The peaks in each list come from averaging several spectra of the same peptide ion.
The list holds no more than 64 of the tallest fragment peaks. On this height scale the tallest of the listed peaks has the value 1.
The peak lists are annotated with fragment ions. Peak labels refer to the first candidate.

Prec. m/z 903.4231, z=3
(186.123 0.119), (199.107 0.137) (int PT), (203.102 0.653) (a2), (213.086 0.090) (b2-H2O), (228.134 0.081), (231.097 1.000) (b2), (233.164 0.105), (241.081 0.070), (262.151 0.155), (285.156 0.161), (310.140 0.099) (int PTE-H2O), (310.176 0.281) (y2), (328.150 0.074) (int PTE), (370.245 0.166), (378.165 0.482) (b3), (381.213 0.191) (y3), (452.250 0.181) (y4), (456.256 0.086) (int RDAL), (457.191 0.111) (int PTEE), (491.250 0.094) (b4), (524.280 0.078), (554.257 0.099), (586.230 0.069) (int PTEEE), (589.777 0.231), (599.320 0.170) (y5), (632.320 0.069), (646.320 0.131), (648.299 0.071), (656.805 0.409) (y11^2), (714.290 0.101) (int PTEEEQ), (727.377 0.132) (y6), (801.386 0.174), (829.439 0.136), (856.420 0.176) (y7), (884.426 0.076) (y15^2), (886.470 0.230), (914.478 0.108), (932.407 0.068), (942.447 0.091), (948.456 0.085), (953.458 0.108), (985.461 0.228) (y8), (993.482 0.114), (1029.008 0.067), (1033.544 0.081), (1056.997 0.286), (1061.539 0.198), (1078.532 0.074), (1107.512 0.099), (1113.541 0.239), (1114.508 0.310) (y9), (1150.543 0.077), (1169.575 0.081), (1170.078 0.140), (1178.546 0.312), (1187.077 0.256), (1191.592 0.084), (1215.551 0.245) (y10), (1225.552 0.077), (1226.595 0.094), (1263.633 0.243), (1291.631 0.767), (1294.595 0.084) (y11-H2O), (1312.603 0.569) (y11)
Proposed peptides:
1. TEFLFM(cam)DRDALPTEEEQFAAYK (fairly confident, 85%)
2. TEFLFMD(cam)RDALPTEEEQFAAYK (doubtful, 10%)
The doubt is over which residue is modified.
PTMs: carbamidomethylation on M6
Formula: C122H178N28O40S
Calculated mass: 2707.2476 Da
Explained intensity: 51%
Cleavages seen: 14 of 21
Source protein: Phosphoenolpyruvate-protein phosphotransferase (ptsI, P08839)
Protein positions: 297-318
Taxon: Escherichia coli
Stretches of unproven order: T1-E2, F5-D7, R8-L11, Y21-K22

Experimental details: Biological source: Escherichia coli. Fragmented using HCD.